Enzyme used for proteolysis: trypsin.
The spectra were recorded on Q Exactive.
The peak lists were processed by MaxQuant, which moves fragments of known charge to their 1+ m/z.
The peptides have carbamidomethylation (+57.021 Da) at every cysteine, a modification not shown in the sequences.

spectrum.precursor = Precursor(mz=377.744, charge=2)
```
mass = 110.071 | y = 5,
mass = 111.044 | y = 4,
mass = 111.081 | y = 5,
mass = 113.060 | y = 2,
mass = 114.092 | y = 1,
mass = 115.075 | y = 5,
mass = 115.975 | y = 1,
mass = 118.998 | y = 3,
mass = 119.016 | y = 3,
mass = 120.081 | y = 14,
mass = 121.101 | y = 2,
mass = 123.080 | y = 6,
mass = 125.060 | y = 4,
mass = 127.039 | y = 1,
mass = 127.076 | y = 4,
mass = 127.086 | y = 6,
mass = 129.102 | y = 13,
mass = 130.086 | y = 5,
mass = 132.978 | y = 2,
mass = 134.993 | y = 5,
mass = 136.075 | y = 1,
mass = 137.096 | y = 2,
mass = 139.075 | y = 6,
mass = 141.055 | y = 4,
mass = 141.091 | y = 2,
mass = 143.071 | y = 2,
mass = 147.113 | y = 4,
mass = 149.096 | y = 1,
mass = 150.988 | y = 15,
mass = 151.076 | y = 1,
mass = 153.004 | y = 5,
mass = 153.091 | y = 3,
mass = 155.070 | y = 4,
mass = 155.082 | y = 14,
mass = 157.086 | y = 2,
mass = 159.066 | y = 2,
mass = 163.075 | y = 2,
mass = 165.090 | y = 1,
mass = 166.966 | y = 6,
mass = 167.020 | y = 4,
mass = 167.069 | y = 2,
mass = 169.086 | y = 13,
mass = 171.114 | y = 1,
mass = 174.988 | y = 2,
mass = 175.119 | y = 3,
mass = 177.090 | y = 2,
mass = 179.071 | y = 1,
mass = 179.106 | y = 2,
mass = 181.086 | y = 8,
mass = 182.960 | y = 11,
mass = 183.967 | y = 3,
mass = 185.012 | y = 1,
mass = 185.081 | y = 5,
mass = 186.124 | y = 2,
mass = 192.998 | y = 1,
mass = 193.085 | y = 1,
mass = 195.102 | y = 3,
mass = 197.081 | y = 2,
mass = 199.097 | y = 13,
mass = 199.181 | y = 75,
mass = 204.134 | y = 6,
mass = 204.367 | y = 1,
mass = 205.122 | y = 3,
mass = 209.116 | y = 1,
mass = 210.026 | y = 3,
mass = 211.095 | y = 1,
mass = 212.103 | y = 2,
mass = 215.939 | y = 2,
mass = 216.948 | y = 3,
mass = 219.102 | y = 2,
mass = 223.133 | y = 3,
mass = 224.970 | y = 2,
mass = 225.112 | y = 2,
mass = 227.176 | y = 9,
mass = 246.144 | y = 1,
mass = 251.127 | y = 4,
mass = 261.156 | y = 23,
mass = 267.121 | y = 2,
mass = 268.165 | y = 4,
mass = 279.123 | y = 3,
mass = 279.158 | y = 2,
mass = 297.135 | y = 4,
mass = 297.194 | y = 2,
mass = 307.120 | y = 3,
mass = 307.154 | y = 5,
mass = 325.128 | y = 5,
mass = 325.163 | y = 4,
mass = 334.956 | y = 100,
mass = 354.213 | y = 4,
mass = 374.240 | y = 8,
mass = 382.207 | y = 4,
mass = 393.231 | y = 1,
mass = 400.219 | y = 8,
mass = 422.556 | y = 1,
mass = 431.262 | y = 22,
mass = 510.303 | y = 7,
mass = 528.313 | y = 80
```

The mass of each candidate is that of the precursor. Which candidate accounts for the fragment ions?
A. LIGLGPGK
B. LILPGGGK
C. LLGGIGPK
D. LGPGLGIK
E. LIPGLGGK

The peptide is LIPGLGGK (E). b and y ions matched: 4 for A, 5 for B, 3 for C, 3 for D and 7 for E.

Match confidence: 99%
Annotation: 147.113: y(1)+; 204.134: y(2)+; 261.156: y(3)+; 374.240: y(4)+; 431.262: y(5)+; 528.313: y(6)+; 227.176: b(2)+; 129.102: y(1)-H2O+; 130.086: y(1)-NH3+; 186.124: y(2)-H2O+; 199.181: a(2)+; 268.165: int(IPG); 382.207: int(PGLGG)